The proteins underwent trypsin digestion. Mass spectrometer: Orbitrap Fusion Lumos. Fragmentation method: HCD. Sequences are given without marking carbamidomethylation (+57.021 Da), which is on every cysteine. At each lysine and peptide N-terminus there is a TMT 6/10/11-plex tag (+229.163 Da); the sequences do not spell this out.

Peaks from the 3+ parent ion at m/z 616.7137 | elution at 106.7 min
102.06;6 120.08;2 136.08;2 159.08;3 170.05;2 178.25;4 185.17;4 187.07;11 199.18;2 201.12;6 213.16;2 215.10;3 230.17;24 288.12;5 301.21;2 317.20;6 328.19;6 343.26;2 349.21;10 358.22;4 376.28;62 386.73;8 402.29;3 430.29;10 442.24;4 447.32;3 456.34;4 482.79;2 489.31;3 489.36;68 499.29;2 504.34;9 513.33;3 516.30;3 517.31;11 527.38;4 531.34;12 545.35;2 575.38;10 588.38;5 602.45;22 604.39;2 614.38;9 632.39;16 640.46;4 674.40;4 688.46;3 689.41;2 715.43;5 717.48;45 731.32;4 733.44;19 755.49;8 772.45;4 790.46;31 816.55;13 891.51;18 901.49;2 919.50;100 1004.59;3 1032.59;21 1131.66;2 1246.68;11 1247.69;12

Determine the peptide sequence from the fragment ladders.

Precursor neutral mass is 1847.119 Da (m/z 616.7137, charge state 3+).

The y series is read from the C-terminus and starts from water plus a proton (19.018):
y1 376.28: +357.26 = K(+229.16)
y2 489.36: +113.08 = L/I
y3 602.45: +113.09 = L/I
y4 717.48: +115.03 = D
y5 816.55: +99.07 = V
Last y -> MH+ (whole peptide): 1031.58 = a stretch of undetermined residues

b ladder from the N-terminus, baseline proton = 1.007:
b1 317.20: +316.19 = S with the terminal +229.16
b2 430.29: +113.09 = L/I
b3 531.34: +101.05 = T
b4 632.39: +101.05 = T
b5 733.44: +101.05 = T
b6 790.46: +57.02 = G
b7 919.50: +129.04 = E
b8 1032.59: +113.09 = L/I
b9 1131.66: +99.07 = V
b10 1246.68: +115.02 = D
Last b -> MH+ - H2O (whole peptide): 583.44 = a stretch of undetermined residues

Answer: the peptide is SITTTGELVDIIK, with calculated mass 1847.102 Da. Telling L from I takes more than these masses.

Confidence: 99%
Explained peaks:
919.50	b7
489.36	y2
376.28	y1
717.48	y4
790.46	b6
230.17	intact tag
602.45	y3
1032.59	b8
733.44	b5
891.51	a7
632.39	b4
816.55	y5
531.34	b3
1247.69	b10 isotope
1246.68	b10
187.07	int GE
430.29	b2
614.38	b4-18
328.19	int LVD
317.20	b1
102.06	immonium E
715.43	b5-18
288.12	int TGE
185.17	int LV-28
772.45	b6-18
159.08	int TG
1004.59	a8
402.29	a2
215.10	int VD
513.33	b3-18
213.16	int LV
1131.66	b9
604.39	a4
901.49	b7-18